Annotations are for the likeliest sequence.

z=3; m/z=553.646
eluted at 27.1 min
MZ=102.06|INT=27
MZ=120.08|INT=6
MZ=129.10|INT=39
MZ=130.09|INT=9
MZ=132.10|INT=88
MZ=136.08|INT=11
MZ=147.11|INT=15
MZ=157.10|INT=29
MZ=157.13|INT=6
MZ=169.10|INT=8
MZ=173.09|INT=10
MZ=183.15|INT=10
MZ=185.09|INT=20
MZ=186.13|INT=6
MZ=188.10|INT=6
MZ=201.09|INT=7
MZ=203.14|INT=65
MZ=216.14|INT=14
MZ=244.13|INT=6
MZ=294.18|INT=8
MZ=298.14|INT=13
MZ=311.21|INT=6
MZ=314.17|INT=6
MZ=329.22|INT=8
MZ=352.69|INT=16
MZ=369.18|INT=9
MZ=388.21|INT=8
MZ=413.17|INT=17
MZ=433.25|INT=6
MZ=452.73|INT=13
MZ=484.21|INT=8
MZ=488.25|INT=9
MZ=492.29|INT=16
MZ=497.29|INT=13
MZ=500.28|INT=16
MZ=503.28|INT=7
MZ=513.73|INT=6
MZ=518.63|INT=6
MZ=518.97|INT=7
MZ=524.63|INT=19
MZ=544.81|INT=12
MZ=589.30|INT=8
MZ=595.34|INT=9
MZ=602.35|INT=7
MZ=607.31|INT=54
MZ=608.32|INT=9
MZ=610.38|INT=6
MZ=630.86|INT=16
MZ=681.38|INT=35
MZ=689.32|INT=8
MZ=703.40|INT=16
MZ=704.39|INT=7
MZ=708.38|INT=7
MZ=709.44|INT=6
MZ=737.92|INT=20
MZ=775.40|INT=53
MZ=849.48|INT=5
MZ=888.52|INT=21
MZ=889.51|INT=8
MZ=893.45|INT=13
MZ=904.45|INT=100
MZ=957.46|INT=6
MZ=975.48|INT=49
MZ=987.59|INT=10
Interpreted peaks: 147.11 (y1), 503.28 (y5), 602.35 (y6), 703.40 (y7), 888.52 (y9), 987.59 (y10), 595.34 (y12 2+), 630.86 (y13 2+), 681.38 (y14 2+), 737.92 (y15 2+), 492.29 (y15 3+), 524.63 (y16 3+), 185.09 (b2), 129.10 (y1-H2O), 130.09 (y1-NH3), 157.10 (a2), 102.06 (imm E)
Hits:
  SPLTAAMVGKTVGEAVK [almost certain]
Modifications: none
Elemental formula: C72H127N19O23S
Source protein: Glutamate synthase domain-containing protein 2 (SAMN02745219_02632, A0A1M6JKA8)
Residues whose order the peaks leave open: A6-M7, G9-K10, G13-V16

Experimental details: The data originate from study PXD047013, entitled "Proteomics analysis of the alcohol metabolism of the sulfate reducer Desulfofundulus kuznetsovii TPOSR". Sample from Desulfofundulus sp. TPOSR. Sample conditions: strain: TPOSR (DSM 110707); genome: GCF_011393055.1; material: cells; time: mid-exponential phase. The proteins had been digested by trypsin. These are HCD spectra acquired on Orbitrap Exploris 480.